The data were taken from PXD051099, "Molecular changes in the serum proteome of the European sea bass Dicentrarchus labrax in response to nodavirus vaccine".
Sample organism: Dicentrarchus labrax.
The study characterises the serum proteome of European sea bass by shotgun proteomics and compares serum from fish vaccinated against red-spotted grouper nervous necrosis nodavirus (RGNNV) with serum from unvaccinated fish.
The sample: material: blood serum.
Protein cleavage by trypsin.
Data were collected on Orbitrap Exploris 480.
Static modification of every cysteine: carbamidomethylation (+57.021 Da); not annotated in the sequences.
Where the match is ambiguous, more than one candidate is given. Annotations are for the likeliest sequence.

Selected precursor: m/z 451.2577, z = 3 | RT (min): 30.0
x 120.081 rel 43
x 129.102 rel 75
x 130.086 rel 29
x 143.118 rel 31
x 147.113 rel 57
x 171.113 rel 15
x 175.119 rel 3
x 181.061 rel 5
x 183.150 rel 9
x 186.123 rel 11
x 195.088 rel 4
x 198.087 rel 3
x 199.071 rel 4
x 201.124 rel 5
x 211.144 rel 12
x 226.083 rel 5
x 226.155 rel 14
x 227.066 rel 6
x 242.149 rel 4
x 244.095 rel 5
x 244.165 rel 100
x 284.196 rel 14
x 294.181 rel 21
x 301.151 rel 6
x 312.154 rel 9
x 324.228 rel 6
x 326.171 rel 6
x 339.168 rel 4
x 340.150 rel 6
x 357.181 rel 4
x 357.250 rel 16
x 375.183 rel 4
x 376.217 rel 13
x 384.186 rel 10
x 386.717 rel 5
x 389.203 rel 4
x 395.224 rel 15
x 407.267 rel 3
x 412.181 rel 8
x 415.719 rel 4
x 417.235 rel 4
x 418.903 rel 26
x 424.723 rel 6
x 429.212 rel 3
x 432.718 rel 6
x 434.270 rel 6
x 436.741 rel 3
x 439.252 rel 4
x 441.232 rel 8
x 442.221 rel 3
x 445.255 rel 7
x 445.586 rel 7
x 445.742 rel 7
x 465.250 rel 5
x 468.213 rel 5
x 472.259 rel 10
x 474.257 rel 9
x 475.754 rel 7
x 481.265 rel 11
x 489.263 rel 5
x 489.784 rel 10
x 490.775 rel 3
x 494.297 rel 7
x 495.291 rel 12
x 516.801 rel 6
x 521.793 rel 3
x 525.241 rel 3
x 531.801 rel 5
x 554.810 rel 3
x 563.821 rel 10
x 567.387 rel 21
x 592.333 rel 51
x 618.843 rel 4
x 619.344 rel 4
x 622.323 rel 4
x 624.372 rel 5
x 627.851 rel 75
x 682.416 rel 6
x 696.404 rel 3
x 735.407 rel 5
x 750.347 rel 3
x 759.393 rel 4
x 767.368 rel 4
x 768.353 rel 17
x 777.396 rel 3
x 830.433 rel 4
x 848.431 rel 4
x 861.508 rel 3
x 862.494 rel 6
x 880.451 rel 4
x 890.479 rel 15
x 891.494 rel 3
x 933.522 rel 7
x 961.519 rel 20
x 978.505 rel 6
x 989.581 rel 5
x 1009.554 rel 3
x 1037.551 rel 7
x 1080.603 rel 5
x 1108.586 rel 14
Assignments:
m/z 147.113: y1
m/z 244.165: y2
m/z 357.250: y3
m/z 567.387: y5
m/z 284.196: y5++
m/z 682.416: y6
m/z 434.270: y8++
m/z 244.095: b2
m/z 357.181: b3
m/z 1108.586: b10
m/z 554.810: b10++
m/z 129.102: y1-H2O
m/z 130.086: y1-NH3
m/z 226.155: y2-H2O
m/z 489.784: y9-NH3++
m/z 226.083: b2-H2O
m/z 227.066: b2-NH3
m/z 339.168: b3-H2O
m/z 340.150: b3-NH3
m/z 468.213: b4-NH3
m/z 767.368: b7-H2O
m/z 768.353: b7-NH3
m/z 384.186: b7-H2O++
m/z 432.718: b8-H2O++
m/z 489.263: b9-H2O++
m/z 1080.603: a10
m/z 445.255: precursor-H2O+++
m/z 445.586: precursor-NH3+++
m/z 301.151: int. GKD
m/z 324.228: int. PII
m/z 326.171: int. DPI
m/z 429.212: int. QGKD
Putative IDs:
1) QDIQGKDPIIPK (0.99)
Modified residues: none
Formula: C60H102N16O19
Intensity explained: 43%
From protein: Haptoglobin (hp, A0A1Z1ED57)
Position in protein: 100-111
Species: Dicentrarchus labrax
Measured neutral mass: 1350.751 Da